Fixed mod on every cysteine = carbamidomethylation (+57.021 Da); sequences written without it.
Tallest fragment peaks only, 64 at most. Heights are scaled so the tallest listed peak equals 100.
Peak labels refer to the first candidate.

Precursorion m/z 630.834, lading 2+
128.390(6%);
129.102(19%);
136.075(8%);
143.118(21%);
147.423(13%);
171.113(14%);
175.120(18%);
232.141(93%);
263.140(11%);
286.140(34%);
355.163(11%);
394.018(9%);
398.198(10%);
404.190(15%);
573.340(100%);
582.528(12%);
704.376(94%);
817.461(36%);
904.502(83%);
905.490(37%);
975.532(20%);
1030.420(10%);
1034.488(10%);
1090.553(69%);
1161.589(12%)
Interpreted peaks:
175.120: y1 +R
573.340: y5
704.376: y6 +M
817.461: y7 +I
904.502: y8 +S
975.532: y9 +A
1090.553: y10 +D
1161.589: y11 +A
171.113: b2 +VA
286.140: b3 +D
143.118: a2
Suggested sequence: VADASIMPSITR
Confidence in the match: 99%
Modified residues: none; Molecular formula: C53H93N15O18S; Theoretical neutral mass: 1259.6544 Da; Protein's organism: Trichoplusia ni; Neutral mass: 1259.653 Da; Order not fixed by the main ion series: P8-T11

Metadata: Organisms in this study: Spodoptera frugiperda and Trichoplusia ni. Experimental condition: strain: High Five; material: cells; extract: tryptic peptides, high pH reversed-phase prefractionated; method: MaxQuant Andromeda peak list, HCD FTMS. Proteins were subjected to digestion with trypsin. Where isotope peaks gave a fragment's charge, it was converted to its singly charged m/z.